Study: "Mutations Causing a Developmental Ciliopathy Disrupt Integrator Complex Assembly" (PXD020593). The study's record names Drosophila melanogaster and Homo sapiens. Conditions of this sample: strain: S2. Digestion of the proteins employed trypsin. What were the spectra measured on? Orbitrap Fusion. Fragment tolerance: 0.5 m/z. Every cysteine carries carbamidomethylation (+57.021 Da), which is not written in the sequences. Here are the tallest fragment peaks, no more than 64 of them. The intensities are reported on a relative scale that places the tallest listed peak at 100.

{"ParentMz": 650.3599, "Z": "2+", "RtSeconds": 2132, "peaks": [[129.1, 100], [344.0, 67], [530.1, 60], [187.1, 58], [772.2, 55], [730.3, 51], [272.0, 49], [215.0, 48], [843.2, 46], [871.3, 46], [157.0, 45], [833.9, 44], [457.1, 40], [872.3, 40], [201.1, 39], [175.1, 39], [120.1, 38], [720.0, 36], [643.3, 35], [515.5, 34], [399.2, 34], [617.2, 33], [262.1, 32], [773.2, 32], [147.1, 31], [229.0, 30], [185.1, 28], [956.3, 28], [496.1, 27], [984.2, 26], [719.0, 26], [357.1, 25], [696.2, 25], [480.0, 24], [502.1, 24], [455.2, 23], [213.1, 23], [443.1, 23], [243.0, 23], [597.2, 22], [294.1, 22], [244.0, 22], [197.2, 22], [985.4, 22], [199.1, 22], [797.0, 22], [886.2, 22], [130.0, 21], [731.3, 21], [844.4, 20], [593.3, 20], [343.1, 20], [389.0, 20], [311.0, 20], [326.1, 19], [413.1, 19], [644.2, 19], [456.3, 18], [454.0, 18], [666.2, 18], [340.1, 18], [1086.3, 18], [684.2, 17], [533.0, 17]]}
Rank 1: DVEILLDIVDR
Certainty: near certain
Modified residues: none
Formula: C57H98N14O20
Cleavages seen: 8 of 10
Observed mass: 1298.705 Da
Residues the ladder does not order: D1-V2, V9-D10
Matched peaks:
157.0  y1-18
175.1  y1
187.1  a2
215.0  b2
326.1  b3-18
344.0  b3
389.0  y3
457.1  b4
502.1  y4
617.2  y5
730.3  y6
731.3  y6 13C
843.2  y7
844.4  y7 13C